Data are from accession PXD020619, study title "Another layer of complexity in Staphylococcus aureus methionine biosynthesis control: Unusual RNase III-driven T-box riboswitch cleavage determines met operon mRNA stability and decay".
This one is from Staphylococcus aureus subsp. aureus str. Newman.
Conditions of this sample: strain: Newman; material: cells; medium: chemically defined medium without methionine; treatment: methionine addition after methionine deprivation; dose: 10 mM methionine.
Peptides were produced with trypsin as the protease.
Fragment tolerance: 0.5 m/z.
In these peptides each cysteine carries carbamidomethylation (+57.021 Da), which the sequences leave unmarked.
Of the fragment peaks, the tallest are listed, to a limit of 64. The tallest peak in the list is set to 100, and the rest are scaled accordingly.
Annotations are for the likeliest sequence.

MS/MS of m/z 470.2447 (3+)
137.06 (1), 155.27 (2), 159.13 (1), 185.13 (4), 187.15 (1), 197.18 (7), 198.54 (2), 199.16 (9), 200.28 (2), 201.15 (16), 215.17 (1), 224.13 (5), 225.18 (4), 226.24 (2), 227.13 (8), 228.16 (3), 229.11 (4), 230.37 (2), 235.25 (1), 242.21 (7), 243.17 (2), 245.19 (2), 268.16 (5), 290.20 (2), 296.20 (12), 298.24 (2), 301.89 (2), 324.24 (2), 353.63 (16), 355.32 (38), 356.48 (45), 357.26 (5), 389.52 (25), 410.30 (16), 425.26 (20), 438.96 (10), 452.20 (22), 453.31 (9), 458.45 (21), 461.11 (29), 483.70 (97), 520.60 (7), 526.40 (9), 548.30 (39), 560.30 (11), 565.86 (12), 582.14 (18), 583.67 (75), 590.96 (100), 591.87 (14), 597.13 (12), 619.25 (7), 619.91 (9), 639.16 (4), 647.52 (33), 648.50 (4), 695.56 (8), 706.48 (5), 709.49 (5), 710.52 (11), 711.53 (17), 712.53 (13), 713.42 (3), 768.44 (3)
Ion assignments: 199.16 = y3++; 296.20 = b3-H2O; 353.63 = y6++; 410.30 = y7++; 425.26 = b4-H2O; 483.70 = y8++; 548.30 = y9++; 583.67 = y10++; 706.48 = y6
Matches: {"EIAEFIGDHEIK(+8)": "99%"}
Molecular formula: C57[13C]6H97N13[15N]2O21
Precursor mass error: -0.2 ppm
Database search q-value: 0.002
Protein match: DegV domain-containing protein SAV1425 (SAV1425, P67370)
Species: Staphylococcus aureus
Observed mass: 1407.712 Da
Order not fixed by the main ion series: E1-I2, G7-H9, E10-K12